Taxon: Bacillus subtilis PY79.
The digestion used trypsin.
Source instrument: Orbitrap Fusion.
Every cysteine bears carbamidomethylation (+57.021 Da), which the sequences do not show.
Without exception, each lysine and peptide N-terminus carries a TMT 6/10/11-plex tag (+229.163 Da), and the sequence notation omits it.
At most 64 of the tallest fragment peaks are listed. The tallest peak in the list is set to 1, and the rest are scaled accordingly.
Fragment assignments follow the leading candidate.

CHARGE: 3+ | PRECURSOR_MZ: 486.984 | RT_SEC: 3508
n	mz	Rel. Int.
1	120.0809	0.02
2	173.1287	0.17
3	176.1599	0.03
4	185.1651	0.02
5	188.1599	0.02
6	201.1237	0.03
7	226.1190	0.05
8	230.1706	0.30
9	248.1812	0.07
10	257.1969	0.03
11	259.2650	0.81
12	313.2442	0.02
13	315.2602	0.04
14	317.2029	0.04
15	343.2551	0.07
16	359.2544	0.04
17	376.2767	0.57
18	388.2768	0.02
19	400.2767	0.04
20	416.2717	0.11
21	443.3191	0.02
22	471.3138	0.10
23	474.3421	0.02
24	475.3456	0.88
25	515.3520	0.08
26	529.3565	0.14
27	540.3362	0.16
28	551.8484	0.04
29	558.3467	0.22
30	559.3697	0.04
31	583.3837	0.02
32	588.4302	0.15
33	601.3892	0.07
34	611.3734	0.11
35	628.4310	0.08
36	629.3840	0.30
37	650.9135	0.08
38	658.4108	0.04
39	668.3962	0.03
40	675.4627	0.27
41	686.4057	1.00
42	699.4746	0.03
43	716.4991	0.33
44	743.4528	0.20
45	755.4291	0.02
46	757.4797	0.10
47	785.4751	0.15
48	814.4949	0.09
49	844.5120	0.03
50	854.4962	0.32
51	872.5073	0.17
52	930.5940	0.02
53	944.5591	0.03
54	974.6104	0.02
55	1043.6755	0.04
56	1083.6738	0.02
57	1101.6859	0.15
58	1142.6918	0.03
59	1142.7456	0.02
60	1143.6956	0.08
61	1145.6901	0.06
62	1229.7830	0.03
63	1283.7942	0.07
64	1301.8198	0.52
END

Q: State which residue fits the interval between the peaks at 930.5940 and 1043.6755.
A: They sit 113.0815 apart, and that matches leucine or isoleucine (L/I) (residue mass 113.0841).

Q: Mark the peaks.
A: 376.2767 = y1; 716.4991 = y4; 930.5940 = y6; 1043.6755 = y7; 1142.7456 = y8; 317.2029 = b1; 416.2717 = b2; 529.3565 = b3; 628.4310 = b4; 743.4528 = b5; 814.4949 = b6; 1083.6738 = b8; 359.2544 = y1-NH3; 515.3520 = y2-NH3; 699.4746 = y4-NH3; 388.2768 = a2; 230.1706 = whole tag

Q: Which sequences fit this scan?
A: SVIVN[+0.9840]ALRK [0.98]

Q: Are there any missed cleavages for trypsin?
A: 1 in total, after R8.